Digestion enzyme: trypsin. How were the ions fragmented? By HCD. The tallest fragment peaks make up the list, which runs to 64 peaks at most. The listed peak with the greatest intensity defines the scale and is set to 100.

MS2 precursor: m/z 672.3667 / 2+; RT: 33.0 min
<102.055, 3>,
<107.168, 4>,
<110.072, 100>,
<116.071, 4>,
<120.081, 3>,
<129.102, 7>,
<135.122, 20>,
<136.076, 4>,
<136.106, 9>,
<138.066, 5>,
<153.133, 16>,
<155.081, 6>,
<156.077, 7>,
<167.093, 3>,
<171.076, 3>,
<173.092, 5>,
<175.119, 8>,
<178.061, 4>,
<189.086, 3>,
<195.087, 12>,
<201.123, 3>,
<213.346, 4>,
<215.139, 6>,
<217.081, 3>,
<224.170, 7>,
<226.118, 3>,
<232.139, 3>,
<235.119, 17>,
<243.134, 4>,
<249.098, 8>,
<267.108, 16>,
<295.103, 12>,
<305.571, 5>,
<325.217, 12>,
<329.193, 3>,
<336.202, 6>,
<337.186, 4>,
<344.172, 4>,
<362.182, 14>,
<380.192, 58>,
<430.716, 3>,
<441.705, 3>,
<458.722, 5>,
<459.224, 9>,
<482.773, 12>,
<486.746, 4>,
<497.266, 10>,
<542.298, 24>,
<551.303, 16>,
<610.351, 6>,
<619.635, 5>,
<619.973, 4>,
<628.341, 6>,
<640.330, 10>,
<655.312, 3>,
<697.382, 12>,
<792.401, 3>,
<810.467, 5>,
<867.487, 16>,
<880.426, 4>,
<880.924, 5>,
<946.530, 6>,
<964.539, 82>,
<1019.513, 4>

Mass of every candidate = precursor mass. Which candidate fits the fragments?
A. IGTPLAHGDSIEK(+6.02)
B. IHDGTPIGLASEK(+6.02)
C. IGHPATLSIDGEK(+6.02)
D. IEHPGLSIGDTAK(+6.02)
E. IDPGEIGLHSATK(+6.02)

Answer: D
Number of matched b and y ions: 1 for A, 2 for B, 1 for C, 14 for D and 3 for E.

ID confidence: 99%
Ion assignments: 102.055 -> imm. E; 110.072 -> imm. H; 135.122 -> y(1)-18; 136.106 -> y(1)-17; 153.133 -> y(1); 155.081 -> int PG; 173.092 -> int TA; 189.086 -> int DT-28; 201.123 -> int LS; 215.139 -> a(2); 217.081 -> int DT; 224.170 -> y(2); 235.119 -> int HP; 243.134 -> b(2); 249.098 -> int EH-18; 267.108 -> int EH; 325.217 -> y(3); 362.182 -> b(3)-18; 380.192 -> b(3); 482.773 -> y(10)^2; 497.266 -> y(5); 542.298 -> y(11)-18^2; 551.303 -> y(11)^2; 610.351 -> y(6); 697.382 -> y(7); 810.467 -> y(8); 867.487 -> y(9); 946.530 -> y(10)-18; 964.539 -> y(10); 1019.513 -> b(10)